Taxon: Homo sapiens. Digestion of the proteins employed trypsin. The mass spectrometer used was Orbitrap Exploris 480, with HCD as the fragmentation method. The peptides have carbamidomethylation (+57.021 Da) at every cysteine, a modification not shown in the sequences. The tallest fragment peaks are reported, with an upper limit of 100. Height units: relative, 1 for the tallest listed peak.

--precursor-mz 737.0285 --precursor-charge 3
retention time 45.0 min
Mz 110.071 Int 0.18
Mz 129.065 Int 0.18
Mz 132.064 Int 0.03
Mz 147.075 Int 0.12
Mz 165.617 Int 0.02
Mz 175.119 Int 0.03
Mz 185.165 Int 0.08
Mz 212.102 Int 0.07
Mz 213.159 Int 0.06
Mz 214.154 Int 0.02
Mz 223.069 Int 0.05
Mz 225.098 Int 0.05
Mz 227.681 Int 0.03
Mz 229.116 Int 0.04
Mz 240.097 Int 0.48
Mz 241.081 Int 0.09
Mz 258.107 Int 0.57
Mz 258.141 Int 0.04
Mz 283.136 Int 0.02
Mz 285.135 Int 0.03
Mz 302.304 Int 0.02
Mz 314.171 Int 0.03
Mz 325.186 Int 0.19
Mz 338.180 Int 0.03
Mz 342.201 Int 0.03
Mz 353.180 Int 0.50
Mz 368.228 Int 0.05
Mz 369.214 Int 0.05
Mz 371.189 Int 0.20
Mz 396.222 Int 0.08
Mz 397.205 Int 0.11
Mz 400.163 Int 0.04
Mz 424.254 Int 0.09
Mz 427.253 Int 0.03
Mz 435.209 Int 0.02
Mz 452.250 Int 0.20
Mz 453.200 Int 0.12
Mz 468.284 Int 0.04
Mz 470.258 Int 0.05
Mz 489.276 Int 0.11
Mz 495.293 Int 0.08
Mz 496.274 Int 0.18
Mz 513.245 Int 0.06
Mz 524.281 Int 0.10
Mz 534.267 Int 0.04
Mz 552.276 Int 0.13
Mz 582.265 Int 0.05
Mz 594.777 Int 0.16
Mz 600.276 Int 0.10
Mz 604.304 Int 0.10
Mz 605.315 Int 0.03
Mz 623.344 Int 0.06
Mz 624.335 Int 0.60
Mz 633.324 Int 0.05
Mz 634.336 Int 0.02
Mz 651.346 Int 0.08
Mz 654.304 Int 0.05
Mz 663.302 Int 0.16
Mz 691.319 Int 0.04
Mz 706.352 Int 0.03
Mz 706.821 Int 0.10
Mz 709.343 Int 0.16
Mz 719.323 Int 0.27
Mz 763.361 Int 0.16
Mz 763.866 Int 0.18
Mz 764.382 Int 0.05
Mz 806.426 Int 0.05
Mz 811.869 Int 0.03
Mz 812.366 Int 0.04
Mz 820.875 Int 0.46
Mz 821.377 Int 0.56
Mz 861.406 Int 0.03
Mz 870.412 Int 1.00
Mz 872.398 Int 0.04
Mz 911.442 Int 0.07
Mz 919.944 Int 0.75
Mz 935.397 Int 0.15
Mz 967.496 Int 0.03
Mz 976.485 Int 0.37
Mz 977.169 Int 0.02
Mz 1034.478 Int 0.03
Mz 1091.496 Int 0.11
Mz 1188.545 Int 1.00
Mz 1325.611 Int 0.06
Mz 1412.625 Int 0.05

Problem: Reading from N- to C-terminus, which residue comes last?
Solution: R, that is, arginine.

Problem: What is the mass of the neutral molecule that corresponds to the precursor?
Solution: It comes to 2208.064 Da, via (m/z − 1.00728) × 3.

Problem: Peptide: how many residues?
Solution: A total of 20 residues.

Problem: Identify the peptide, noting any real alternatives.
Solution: EQIVVDLSHPGVSEDDQVSR
P(correct): 99%

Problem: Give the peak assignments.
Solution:
175.119,y1
489.276,y4
604.304,y5
719.323,y6
935.397,y8
1034.478,y9
1091.496,y10
1188.545,y11
594.777,y11^2+
1325.611,y12
663.302,y12^2+
1412.625,y13
706.821,y13^2+
763.361,y14^2+
820.875,y15^2+
870.412,y16^2+
919.944,y17^2+
976.485,y18^2+
258.107,b2
371.189,b3
470.258,b4
654.304,y12-18^2+
811.869,y15-18^2+
812.366,y15-17^2+
861.406,y16-18^2+
911.442,y17-17^2+
240.097,b2-18
241.081,b2-17
353.180,b3-18
452.250,b4-18
185.165,IV-28 internal
213.159,IV internal
225.098,SH internal
229.116,DL internal
314.171,VVD internal
338.180,LSH internal
427.253,IVVD internal
110.071,imm(H)
763.866,y14^2+ iso1
821.377,y15^2+ iso1

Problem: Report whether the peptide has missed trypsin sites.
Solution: Zero missed sites.

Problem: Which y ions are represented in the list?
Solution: y1, y4, y5, y6, y8, y9, y10, y11, y12, y13, y14, y15, y16, y17 and y18.